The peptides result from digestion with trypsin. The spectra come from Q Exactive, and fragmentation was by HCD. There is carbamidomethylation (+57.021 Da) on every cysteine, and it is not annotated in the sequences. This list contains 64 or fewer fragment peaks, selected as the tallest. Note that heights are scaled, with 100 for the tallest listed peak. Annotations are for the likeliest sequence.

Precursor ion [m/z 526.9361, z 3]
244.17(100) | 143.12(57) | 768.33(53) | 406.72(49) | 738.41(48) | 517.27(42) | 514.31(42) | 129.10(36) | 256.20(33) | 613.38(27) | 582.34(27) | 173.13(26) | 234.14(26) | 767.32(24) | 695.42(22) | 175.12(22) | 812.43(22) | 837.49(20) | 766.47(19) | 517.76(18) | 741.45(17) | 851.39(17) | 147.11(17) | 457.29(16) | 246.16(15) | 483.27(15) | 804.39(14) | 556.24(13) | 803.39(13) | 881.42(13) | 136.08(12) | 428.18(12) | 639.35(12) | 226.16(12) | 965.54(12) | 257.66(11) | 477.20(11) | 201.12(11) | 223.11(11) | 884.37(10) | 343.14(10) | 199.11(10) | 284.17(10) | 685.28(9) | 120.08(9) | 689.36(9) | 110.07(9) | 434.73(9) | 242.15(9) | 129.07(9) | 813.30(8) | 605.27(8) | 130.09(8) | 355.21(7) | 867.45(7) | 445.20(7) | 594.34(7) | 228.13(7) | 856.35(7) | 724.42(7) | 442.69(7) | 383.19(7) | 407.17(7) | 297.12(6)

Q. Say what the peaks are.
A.
y1 +K: 147.11
y2 +H: 284.17
y3 +A: 355.21
y4 +Q: 483.27
y5 +V: 582.34
y6 +L: 695.42
y7 +A: 766.47
b4: 428.18
b5 +Q: 556.24
b6 +E: 685.28
b8 +QA: 884.37
y1-18: 129.10
y1-17: 130.09
immonium H: 110.07

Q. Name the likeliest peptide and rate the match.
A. PSQDQEQALVQAHK
Probability correct: 99%

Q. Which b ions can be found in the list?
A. b4, b5, b6 and b8.

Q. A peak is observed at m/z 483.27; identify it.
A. What appears at m/z 483.27 is y4, namely the last 4 residues (QAHK), charge 1+.

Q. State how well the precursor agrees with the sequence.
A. The deviation from the calculated m/z of 526.9339 is +4.2 ppm.

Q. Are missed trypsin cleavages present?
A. It has none.